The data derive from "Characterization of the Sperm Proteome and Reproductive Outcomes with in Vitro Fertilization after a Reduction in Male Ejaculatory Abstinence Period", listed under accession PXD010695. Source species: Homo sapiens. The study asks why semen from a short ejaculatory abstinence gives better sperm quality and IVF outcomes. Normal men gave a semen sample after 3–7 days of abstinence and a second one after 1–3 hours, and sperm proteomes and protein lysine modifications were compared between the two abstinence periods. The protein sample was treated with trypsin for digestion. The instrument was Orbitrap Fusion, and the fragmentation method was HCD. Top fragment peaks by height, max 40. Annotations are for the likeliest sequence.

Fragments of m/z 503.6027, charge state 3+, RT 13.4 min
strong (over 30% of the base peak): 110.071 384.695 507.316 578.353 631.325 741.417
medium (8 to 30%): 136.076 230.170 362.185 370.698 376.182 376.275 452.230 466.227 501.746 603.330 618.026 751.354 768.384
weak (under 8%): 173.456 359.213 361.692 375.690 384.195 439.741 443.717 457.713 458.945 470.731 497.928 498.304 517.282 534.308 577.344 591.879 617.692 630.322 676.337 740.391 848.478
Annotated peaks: imm(H) = 110.071 | imm(Y) = 136.076 | cleaved tag = 230.170 | b1 = 359.213 | b5-18^2 = 375.690 | b5-17^2 = 376.182 | y1 = 376.275 | b5^2 = 384.695 | y5^2 = 439.741 | b6-17^2 = 457.713 | b6^2 = 466.227 | p-17^3 = 497.928 | b7^2 = 501.746 | y2 = 507.316 | b3 = 517.282 | y3 = 578.353 | a4 = 603.330 | b4 = 631.325 | a5 = 740.391 | y4 = 741.417 | b5-17 = 751.354 | b5 = 768.384
Top candidate: [+229.1629]-ETGNHYAMK[+229.1629]
Match probability: 99%
Other possibilities: none
Modified residues: a TMT 6/10/11-plex tag on the N-terminus and a TMT 6/10/11-plex tag on K9
Theoretical neutral mass: 1507.7859 Da
Share of listed intensity explained: 83%
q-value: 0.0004
Protein match: cAMP-dependent protein kinase catalytic subunit alpha (PRKACA, P17612)
Protein positions: 65-73
Protein's organism: Homo sapiens
Observed mass: 1507.786 Da